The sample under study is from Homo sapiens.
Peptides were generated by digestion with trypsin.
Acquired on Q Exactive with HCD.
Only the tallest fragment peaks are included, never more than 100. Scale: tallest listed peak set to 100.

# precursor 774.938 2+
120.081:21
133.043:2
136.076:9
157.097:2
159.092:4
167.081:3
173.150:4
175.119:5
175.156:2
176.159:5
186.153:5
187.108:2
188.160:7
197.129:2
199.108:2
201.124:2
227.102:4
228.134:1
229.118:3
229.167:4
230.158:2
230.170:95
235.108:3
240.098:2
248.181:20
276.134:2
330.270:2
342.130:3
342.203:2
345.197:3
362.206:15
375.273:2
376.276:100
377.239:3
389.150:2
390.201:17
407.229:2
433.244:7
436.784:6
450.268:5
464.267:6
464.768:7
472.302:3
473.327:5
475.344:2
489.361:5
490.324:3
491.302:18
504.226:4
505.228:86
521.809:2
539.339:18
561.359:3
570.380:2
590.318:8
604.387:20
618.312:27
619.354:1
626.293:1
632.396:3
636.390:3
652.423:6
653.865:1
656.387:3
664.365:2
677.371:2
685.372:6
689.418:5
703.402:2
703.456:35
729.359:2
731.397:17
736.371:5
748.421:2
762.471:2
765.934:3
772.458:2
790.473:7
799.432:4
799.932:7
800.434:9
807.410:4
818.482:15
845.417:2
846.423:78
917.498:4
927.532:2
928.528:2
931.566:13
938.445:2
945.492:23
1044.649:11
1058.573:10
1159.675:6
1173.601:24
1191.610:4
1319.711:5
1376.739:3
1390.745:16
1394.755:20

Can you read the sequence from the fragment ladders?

The precursor's neutral mass is 1547.861 Da, given m/z 774.938 and charge 2+.

y series, C-terminal end first, starting from the mass of water plus a proton (19.018):
y1 376.276: +357.258 = K(+229.16)
y2 491.302: +115.026 = D
y3 604.387: +113.085 = L/I
y4 703.456: +99.069 = V
y5 818.482: +115.026 = D
y6 931.566: +113.084 = L/I
y7 1044.649: +113.083 = L/I
y8 1159.675: +115.026 = D
From the end of the y ladder to the whole peptide (MH+): 389.19 = C(+57.02) with the terminal +229.16

b series read N-terminus first; origin at a proton (1.007):
b1 390.201: +389.194 = C(+57.02) with the terminal +229.16
b2 505.228: +115.027 = D
b3 618.312: +113.084 = L/I
b4 731.397: +113.085 = L/I
b5 846.423: +115.026 = D
b6 945.492: +99.069 = V
b7 1058.573: +113.081 = L/I
b8 1173.601: +115.028 = D
Last b -> MH+ - H2O (whole peptide): 357.26 = K(+229.16)

This spectrum was matched to (tmt)-C(cam)DILDVLDK(tmt), which has a computed mass of 1547.863 Da. The ladders do not distinguish L from I.

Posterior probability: 0.99
Interpreted peaks: imm C(cam) (133.04), DI-CO internal (201.12), DI internal (229.12), whole tag (230.17), DIL internal (342.20), a(1)+ (362.21), y(1)+ (376.28), b(1)+ (390.20), y(2)+ (491.30), b(2)+ (505.23), a(3)+ (590.32), y(3)+ (604.39), b(3)+ (618.31), a(4)+ (703.40), y(4)+ (703.46), b(4)+ (731.40), precursor-H2O++ (765.93), y(5)+ (818.48), b(5)+ (846.42), a(6)+ (917.50), y(6)+ (931.57), b(6)+ (945.49), y(7)+ (1044.65), b(7)+ (1058.57), y(8)+ (1159.68), b(8)+ (1173.60)